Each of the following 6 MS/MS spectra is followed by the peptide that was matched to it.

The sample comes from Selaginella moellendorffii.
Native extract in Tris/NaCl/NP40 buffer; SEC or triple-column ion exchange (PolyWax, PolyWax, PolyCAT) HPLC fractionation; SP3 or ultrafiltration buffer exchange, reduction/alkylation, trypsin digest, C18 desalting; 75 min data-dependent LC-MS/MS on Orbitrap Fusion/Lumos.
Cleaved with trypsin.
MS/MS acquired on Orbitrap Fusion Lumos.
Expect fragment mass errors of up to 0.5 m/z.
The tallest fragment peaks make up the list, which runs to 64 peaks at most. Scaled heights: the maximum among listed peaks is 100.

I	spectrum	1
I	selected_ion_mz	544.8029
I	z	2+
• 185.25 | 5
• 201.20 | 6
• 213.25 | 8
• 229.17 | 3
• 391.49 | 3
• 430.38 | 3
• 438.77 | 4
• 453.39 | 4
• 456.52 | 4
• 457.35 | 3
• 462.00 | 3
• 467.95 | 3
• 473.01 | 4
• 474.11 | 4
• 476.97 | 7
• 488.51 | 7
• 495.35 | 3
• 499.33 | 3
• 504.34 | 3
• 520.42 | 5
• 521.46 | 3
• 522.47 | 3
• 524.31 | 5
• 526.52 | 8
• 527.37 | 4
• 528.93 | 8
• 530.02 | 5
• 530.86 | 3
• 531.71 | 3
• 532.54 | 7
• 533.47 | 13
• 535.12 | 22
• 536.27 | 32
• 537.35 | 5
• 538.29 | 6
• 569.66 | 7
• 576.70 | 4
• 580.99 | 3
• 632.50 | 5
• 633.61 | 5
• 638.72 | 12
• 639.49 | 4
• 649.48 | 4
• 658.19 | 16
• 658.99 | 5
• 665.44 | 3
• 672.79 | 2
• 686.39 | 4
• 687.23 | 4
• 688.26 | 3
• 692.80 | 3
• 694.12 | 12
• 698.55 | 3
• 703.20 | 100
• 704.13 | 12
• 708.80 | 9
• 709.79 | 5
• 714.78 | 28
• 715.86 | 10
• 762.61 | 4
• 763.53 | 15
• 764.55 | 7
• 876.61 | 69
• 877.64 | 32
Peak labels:
391.49 → y3
520.42 → y4
649.48 → y5
763.53 → y6
876.61 → y7
213.25 → b2
698.55 → b6
632.50 → y5-NH3
185.25 → a2
536.27 → p-H2O++
764.55 → y6 isotope
877.64 → y7 isotope
Peptide matches: {"VILNEEPFK": 0.98}
Molecular formula: C51H81N11O15
Bonds covered: 5 of 8
Species: Selaginella moellendorffii
Precursor neutral mass: 1087.591 Da

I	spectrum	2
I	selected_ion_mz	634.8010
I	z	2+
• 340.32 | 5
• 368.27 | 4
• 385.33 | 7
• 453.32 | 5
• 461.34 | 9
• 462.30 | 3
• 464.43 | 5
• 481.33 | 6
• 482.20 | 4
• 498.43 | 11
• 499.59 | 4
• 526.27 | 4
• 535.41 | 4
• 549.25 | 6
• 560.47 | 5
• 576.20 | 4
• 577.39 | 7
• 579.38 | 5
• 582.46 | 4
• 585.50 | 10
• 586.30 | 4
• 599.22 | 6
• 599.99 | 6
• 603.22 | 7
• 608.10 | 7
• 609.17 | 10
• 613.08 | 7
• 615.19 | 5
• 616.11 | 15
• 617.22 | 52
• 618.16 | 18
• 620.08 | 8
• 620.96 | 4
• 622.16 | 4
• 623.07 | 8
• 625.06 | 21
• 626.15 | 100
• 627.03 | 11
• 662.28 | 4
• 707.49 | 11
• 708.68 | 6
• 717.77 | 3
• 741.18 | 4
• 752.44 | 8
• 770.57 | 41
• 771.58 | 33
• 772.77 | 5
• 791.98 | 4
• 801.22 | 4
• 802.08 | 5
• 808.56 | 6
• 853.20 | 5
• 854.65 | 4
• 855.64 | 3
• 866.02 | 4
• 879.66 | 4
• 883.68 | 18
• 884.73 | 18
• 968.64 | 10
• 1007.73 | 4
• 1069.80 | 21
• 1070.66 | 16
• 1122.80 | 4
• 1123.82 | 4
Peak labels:
461.34 → y4
560.47 → y5
707.49 → y6
854.65 → y7
968.64 → y8
1069.80 → y9
808.56 → b7
879.66 → b8
1007.73 → b9
1122.80 → b10
626.15 → p-H2O++
462.30 → y4 isotope
708.68 → y6 isotope
1070.66 → y9 isotope
Peptide matches: {"AQTNFM[+15.9949]VAQDK": 0.99}
Molecular formula: C53H85N15O19S
Bonds covered: 9 of 10
Precursor neutral mass: 1267.587 Da

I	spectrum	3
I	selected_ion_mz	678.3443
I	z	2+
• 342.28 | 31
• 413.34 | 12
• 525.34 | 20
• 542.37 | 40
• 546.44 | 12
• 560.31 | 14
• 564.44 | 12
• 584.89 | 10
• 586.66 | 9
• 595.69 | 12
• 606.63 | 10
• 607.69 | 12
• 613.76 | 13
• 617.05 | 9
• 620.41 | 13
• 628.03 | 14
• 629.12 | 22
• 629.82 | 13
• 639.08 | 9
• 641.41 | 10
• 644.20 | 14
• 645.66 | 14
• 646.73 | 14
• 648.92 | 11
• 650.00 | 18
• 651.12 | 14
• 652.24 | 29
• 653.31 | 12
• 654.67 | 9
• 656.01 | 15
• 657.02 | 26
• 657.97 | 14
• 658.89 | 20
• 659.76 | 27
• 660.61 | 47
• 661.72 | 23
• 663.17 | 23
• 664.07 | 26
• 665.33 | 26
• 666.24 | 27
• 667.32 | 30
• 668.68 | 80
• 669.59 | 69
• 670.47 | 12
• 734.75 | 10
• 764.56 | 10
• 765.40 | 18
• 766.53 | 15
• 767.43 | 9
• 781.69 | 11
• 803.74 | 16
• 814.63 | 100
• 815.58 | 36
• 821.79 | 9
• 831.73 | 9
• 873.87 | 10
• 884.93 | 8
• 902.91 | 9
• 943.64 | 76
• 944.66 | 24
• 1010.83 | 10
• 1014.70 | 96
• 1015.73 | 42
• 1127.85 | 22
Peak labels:
814.63 → y7
943.64 → y8
1014.70 → y9
1127.85 → y10
564.44 → y10++
342.28 → b3
413.34 → b4
542.37 → b5
525.34 → b5-NH3
815.58 → y7 isotope
944.66 → y8 isotope
1015.73 → y9 isotope
Peptide matches: {"NNLAEPQLEEAK": 0.99}
Molecular formula: C57H94N16O22
Bonds covered: 4 of 11
Precursor neutral mass: 1354.674 Da

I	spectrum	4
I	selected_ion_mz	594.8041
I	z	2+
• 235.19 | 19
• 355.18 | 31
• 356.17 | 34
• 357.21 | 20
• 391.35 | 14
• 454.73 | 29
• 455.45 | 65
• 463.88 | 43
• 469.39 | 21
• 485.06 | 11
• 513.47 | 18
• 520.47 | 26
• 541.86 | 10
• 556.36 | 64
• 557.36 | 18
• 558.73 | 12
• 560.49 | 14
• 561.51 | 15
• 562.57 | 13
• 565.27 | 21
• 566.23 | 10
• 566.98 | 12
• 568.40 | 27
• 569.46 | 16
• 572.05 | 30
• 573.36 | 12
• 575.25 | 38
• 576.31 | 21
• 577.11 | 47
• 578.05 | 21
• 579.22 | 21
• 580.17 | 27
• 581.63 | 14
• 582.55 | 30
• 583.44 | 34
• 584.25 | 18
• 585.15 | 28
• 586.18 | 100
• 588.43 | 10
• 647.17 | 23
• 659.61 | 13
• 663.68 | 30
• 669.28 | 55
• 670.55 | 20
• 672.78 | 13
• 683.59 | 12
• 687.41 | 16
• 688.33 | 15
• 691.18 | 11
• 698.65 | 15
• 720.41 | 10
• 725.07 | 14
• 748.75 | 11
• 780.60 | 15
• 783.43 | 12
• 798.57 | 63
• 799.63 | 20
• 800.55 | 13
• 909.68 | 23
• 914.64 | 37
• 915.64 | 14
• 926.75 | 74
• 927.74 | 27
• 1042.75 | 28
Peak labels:
469.39 → y4
556.36 → y5
669.28 → y6
798.57 → y7
926.75 → y8
463.88 → y8++
391.35 → b3
520.47 → b4
720.41 → b6
914.64 → b8
1042.75 → b9
780.60 → y7-H2O
235.19 → a2
586.18 → p-H2O++
557.36 → y5 isotope
799.63 → y7 isotope
915.64 → b8 isotope
927.74 → y8 isotope
Peptide matches: {"YVQELSGHQK": 0.99}
Molecular formula: C52H81N15O17
Bonds covered: 7 of 9
Precursor neutral mass: 1187.594 Da

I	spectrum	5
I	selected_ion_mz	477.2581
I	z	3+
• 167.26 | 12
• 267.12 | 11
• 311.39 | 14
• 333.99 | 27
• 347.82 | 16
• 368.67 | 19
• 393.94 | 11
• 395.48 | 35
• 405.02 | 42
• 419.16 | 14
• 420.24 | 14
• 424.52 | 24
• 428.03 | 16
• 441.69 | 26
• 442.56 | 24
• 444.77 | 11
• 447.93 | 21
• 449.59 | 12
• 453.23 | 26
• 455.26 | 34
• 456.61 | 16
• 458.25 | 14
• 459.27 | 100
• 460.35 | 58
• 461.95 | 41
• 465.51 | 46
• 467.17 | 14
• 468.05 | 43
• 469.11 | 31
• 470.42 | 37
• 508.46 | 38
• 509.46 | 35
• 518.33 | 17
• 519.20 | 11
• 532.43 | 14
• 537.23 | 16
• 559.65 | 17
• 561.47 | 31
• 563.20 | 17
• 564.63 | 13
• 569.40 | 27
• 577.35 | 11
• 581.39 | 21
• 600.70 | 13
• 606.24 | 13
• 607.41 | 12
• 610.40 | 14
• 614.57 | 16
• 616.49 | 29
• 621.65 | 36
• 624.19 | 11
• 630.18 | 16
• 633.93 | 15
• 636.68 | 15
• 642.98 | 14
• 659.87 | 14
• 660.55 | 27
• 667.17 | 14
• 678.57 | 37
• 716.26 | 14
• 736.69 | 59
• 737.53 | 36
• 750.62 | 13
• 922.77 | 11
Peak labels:
395.48 → y3
508.46 → y4
621.65 → y5
736.69 → y6
581.39 → b5
347.82 → b6++
922.77 → b8
461.95 → b8++
737.53 → y6 isotope
Peptide matches: {"YKDSSLDIITFK": 0.99}
Molecular formula: C66H104N14O21
Bonds covered: 5 of 11
Precursor neutral mass: 1428.752 Da

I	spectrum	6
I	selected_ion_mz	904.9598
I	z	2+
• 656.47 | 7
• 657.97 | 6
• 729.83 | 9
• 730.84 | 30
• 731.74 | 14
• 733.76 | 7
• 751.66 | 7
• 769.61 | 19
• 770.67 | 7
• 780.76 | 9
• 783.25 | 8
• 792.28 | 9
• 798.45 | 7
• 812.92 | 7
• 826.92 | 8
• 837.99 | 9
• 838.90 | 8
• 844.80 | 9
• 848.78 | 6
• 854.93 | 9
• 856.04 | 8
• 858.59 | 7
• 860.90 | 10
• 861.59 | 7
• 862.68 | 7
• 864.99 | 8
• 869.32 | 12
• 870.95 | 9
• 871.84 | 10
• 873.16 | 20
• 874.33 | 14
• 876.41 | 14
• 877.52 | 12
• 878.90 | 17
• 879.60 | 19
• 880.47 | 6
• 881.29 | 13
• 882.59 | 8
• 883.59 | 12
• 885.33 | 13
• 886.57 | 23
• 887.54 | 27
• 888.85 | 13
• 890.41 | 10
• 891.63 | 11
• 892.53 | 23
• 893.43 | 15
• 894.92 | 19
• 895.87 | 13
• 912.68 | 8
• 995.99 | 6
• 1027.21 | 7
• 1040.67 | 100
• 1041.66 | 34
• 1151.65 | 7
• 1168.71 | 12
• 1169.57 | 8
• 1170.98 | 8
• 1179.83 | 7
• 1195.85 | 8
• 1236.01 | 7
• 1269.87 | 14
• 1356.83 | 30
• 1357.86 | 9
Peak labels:
780.76 → y6
1040.67 → y8
1168.71 → y9
1269.87 → y10
1356.83 → y11
792.28 → y13++
769.61 → b7
1151.65 → y9-NH3
751.66 → b7-H2O
770.67 → b7 isotope
1041.66 → y8 isotope
1169.57 → y9 isotope
Peptide matches: {"LLIISTQPYTEDEMR": 0.99}
Molecular formula: C79H129N19O27S
Bonds covered: 6 of 14
Precursor neutral mass: 1807.905 Da